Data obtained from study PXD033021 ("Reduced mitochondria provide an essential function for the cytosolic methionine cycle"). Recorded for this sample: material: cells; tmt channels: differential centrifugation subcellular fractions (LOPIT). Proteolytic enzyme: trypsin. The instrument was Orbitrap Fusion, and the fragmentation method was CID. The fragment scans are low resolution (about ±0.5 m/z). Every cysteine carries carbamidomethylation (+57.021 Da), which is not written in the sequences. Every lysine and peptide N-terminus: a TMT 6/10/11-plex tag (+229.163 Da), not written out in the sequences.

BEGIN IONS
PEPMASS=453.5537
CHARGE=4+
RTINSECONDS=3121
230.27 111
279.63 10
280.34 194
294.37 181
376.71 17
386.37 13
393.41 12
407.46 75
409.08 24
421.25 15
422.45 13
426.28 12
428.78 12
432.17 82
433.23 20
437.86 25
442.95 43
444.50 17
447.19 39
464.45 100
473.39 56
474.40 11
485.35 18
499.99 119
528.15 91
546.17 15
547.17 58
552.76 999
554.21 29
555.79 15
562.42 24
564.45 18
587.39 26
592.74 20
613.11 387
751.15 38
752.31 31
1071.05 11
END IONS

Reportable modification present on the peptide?
No, nothing to report.

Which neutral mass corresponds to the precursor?
Multiplying (m/z − 1.00728) by 4 gives a neutral mass of 1810.186 Da.

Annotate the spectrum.
473.39 [y2+ +PK], 464.45 [y4++ +PK], 499.99 [y5++ +A], 613.11 [y7++ +PE], 409.08 [y7+++], 587.39 [b1+ +K], 294.37 [b1++], 407.46 [b3++ +PE], 442.95 [b4++ +A], 447.19 [b6+++ +PK], 474.40 [y2+ M+1]

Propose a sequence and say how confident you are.
KPEAPKPK
Confidence: 0.99